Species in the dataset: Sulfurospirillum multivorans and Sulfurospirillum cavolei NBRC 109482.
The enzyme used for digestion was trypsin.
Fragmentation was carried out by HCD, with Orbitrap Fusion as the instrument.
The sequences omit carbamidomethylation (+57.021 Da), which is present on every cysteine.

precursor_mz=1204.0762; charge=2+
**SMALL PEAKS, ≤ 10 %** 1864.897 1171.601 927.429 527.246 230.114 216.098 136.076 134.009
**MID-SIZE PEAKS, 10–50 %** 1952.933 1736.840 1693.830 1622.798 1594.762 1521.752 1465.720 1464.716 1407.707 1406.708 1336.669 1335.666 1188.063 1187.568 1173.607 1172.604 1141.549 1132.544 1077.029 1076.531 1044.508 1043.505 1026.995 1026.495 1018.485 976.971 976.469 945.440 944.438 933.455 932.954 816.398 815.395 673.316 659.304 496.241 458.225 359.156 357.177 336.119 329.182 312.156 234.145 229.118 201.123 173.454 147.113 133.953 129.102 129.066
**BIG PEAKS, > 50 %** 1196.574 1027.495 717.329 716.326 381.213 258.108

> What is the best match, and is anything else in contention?
GAEVTSGANTNAYKVEVGYDFSK [0.99]

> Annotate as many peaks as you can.
147.113 y1, 234.145 y2, 381.213 y3, 496.241 y4, 659.304 y5, 716.326 y6, 815.395 y7, 944.438 y8, 1043.505 y9, 1171.601 y10, 129.066 b2, 258.108 b3, 357.177 b4, 458.225 b5, 673.316 b8, 129.102 y1-H2O, 527.246 b6-H2O, 230.114 a3, 329.182 a4, 216.098 int(SGA), 336.119 int(GYD), 136.076 immonium Y

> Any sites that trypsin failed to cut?
Yes: after K14 (1 in all).

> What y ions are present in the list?
y1, y2, y3, y4, y5, y6, y7, y8, y9 and y10.

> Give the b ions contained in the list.
b2, b3, b4, b5 and b8.

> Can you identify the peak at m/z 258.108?
Ion: b3. m/z: 258.108. Corresponds to the first 3 residues (GAE), charge 1+.